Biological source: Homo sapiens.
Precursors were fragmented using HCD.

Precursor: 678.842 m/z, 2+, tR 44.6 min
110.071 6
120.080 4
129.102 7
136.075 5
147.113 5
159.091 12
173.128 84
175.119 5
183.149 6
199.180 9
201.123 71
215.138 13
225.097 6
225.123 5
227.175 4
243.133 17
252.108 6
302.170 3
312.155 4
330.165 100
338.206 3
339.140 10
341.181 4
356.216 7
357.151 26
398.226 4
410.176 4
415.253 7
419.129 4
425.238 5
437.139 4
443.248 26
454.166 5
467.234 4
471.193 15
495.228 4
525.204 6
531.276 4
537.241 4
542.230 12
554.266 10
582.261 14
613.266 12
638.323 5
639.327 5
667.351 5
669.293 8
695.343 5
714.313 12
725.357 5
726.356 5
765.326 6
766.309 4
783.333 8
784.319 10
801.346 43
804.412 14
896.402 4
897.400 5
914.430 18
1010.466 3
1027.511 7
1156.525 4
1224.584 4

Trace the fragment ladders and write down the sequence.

The precursor appears at m/z 678.842 with charge 2+; its neutral mass is 1355.669 Da.

y series, read from the C-terminus, beginning at water plus a proton (19.018):
y 357.151: +338.133 = residues not identified by this step
y 471.193: +114.042 = N
y 542.230: +71.037 = A
y 613.266: +71.036 = A
y 714.313: +101.047 = T
y 801.346: +87.033 = S
y 914.430: +113.084 = L/I
y 1027.511: +113.081 = L/I
From the last y ion to the intact peptide (MH+): 329.17 = residues not identified by this step

Reading the b ions from the N-terminus, with a proton (1.007) as the start:
b2 201.123: +200.116 = possibly L/I + S, or T + V (order not shown)
b3 330.165: +129.042 = E
b4 443.248: +113.083 = L/I

From these steps alone: <gap 200.116>ELLSTAAN<gap 338.133>. L stands for leucine or isoleucine, which have the same mass.

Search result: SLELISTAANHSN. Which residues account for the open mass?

200.116: SL, 200.116 by calculation
338.133: HSN, 338.134 by calculation
The peptide's calculated mass is 1355.668 Da.

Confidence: very strong, 99%
Ion assignments: 110.071: Imm-H | 173.128: a2 | 199.180: int LI-CO | 201.123: b2 | 215.138: int LE-CO | 225.097: int HS | 225.123: int LE-H2O | 227.175: int LI | 243.133: int LE | 252.108: int NH | 302.170: a3 | 312.155: b3-H2O | 330.165: b3 | 338.206: int LEL-H2O | 339.140: y3-H2O | 356.216: int LEL | 357.151: y3 | 410.176: int ANHS | 415.253: a4 | 425.238: b4-H2O | 443.248: b4 | 454.166: y4-NH3 | 471.193: y4 | 525.204: y5-NH3 | 542.230: y5 | 613.266: y6 | 714.313: y7 | 783.333: y8-H2O | 784.319: y8-NH3 | 801.346: y8 | 897.400: y9-NH3 | 914.430: y9 | 1027.511: y10